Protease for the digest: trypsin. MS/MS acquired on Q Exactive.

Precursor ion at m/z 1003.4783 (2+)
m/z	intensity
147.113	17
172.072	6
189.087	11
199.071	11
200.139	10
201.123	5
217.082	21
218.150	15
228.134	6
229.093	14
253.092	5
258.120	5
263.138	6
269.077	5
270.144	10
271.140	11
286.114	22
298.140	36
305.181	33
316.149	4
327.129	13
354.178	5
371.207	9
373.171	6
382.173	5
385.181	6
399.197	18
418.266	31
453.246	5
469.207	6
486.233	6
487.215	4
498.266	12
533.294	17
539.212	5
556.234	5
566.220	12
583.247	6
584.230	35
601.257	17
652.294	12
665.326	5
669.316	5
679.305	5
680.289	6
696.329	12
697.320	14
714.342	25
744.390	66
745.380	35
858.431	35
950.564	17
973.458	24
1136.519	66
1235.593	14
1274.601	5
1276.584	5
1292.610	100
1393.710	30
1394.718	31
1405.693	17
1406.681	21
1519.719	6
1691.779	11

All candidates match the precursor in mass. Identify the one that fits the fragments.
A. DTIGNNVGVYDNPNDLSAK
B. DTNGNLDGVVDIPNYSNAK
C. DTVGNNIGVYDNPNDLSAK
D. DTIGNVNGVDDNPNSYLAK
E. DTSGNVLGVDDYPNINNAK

C
Tally of matched b and y ions: 13 for A, 4 for B, 18 for C, 8 for D and 3 for E.

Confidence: 0.99
Peak labels: y1 +K = 147.113, y2 +A = 218.150, y3 +S = 305.181, y4 +L = 418.266, y5 +D = 533.294, y7 +PN = 744.390, y8 +N = 858.431, y9 +D = 973.458, y10 +Y = 1136.519, y11 +V = 1235.593, y12 +G = 1292.610, y13 +I = 1405.693, b2 +DT = 217.082, b3 +V = 316.149, b4 +G = 373.171, b5 +N = 487.215, b6 +N = 601.257, b7 +I = 714.342, y2-H2O = 200.139, y2-NH3 = 201.123, y12-H2O = 1274.601, b2-H2O = 199.071, b3-H2O = 298.140, b5-H2O = 469.207, b6-H2O = 583.247, b6-NH3 = 584.230, b7-H2O = 696.329, b7-NH3 = 697.320, a2 = 189.087, internal GN = 172.072, internal NI = 228.134, internal NN = 229.093, internal VY = 263.138, internal VGN = 271.140, internal GNN = 286.114, internal DNP = 327.129, internal VGNN = 385.181, internal GNNI = 399.197